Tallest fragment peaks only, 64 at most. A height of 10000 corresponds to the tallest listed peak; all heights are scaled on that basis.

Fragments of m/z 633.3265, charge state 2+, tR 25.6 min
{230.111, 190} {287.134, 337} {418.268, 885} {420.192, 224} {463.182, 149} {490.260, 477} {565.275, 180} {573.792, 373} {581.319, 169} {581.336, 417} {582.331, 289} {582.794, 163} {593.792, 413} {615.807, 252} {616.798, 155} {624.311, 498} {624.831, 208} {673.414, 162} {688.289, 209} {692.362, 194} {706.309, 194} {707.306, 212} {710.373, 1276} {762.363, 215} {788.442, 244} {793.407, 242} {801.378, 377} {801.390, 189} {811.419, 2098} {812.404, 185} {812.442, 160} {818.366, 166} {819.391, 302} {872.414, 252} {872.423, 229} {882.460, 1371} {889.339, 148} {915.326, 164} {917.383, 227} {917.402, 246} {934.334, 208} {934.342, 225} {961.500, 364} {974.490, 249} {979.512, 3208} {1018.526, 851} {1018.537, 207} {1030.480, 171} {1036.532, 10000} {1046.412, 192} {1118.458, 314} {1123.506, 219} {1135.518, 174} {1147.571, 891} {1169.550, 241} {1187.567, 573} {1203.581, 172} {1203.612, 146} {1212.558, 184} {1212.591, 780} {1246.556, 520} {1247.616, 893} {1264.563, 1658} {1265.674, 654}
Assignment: TQGPATEYSIAK
Assignment confidence: very strong, 99%
Modified residues: none
Monoisotopic mass: 1264.6299 Da
Intensity explained: 65%
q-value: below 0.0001
Taxon: Chryseobacterium nematophagum
Precursor neutral mass: 1264.638 Da
Residues whose order the peaks leave open: S9-K12
Annotation: b_2 = 230.111 | b_3 = 287.134 | y_4 = 418.268 | y_9 2+ = 490.260 | y_11-H2O 2+ = 573.792 | y_5 = 581.336 | y_11 2+ = 582.794 | prec-H2O 2+ = 624.311 | y_6-H2O = 692.362 | y_6 = 710.373 | y_7-H2O = 793.407 | y_7 = 811.419 | y_8 = 882.460 | b_9-H2O = 917.402 | y_9-H2O = 961.500 | y_9 = 979.512 | y_10-H2O = 1018.526 | b_10-H2O = 1030.480 | y_10 = 1036.532 | y_11-NH3 = 1147.571

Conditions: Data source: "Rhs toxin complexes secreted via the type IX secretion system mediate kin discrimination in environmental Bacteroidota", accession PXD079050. Sample origin: Chryseobacterium nematophagum. Recorded for this sample: material: culture supernatant (secreted proteins); time: overnight culture; extract: TCA precipitation. Digestion: trypsin. The data come from timsTOF HT.